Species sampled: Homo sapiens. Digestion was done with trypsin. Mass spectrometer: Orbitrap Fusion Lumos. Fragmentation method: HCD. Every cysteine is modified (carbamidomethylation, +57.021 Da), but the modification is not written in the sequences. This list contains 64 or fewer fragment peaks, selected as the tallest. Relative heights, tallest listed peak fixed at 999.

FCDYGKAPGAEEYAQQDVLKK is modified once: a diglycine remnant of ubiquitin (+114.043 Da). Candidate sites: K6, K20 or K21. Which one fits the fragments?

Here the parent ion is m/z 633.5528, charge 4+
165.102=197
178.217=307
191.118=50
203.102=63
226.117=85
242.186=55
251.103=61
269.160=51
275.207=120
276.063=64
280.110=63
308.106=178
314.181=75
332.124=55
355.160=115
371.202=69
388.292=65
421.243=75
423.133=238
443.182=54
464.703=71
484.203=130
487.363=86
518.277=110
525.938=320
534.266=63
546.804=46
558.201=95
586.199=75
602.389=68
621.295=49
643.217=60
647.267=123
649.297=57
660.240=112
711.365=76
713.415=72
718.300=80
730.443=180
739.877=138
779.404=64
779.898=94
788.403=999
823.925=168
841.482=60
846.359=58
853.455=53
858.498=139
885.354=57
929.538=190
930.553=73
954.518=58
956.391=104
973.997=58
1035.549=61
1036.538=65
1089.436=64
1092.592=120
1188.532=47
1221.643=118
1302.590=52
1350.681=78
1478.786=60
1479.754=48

A fit to y14+++ at 525.938, y14++ at 788.403 and y8 at 929.538 is obtained with K6 and not with K20. What is seen for y14+++ at 525.938, y14++ at 788.403 and y8 at 929.538 fits K6 and does not fit K21. The site of modification is K6; the peptide is FCDYGK(gg)APGAEEYAQQDVLKK.

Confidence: 99%
Peak identities:
m/z 226.117: int APG
m/z 242.186: int LK
m/z 275.207: y2
m/z 276.063: int CD
m/z 280.110: a2
m/z 308.106: b2
m/z 314.181: int K(gg)A
m/z 355.160: int PGAE
m/z 371.202: int GK(gg)A
m/z 388.292: y3
m/z 421.243: y7-NH3++
m/z 423.133: b3
m/z 443.182: b6++
m/z 484.203: int PGAEE
m/z 487.363: y4
m/z 525.938: y14+++
m/z 534.266: int YGK(gg)A
m/z 546.804: y9++
m/z 558.201: a4
m/z 586.199: b4
m/z 602.389: y5
m/z 643.217: b5
m/z 647.267: b11-NH3++
m/z 711.365: y12++
m/z 713.415: y6-NH3
m/z 730.443: y6
m/z 739.877: y13++
m/z 779.404: y14-H2O++
m/z 779.898: y14-NH3++
m/z 788.403: y14++
m/z 823.925: y15++
m/z 841.482: y7-NH3
m/z 858.498: y7
m/z 885.354: b6
m/z 929.538: y8
m/z 956.391: b7
m/z 1092.592: y9
m/z 1221.643: y10
m/z 1350.681: y11